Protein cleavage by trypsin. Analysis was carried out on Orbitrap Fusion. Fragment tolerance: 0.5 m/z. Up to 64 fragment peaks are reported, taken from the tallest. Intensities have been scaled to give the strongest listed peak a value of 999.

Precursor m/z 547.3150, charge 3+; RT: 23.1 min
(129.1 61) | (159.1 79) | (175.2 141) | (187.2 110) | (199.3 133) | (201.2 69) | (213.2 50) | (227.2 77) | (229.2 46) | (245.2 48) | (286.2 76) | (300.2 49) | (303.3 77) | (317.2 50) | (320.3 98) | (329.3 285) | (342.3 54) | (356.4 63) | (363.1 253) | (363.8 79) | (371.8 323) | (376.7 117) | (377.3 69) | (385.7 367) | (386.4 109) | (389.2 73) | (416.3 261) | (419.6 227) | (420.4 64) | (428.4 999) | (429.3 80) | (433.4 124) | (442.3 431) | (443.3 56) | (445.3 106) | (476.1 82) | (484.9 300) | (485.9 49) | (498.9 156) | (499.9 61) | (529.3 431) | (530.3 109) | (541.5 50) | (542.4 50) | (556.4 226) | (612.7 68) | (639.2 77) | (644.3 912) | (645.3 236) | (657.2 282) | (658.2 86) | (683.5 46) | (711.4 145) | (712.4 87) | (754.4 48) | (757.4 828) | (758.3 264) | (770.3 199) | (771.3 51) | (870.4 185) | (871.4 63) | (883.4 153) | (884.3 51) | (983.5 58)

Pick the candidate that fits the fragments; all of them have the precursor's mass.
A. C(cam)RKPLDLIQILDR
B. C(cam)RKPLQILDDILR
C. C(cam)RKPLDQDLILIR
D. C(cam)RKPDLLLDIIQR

Which one? D, C(cam)RKPDLLLDIIQR. Matched b and y fragment ions: 13 for A, 7 for B, 10 for C and 21 for D.

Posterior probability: 99%
Annotation: y3 at 416.3; y4 at 529.3; y5 at 644.3; y6 at 757.4; y7 at 870.4; y8 at 983.5; b2++ at 159.1; b3 at 445.3; b5 at 657.2; b5++ at 329.3; b6 at 770.3; b6++ at 385.7; b7 at 883.4; b7++ at 442.3; b8++ at 498.9; b9++ at 556.4; b10++ at 612.7; b5-H2O at 639.2; b6-H2O++ at 376.7; b7-H2O++ at 433.4; y4 isotope at 530.3; y5 isotope at 645.3; b5 isotope at 658.2; y6 isotope at 758.3; b6 isotope at 771.3; y7 isotope at 871.4; b7 isotope at 884.3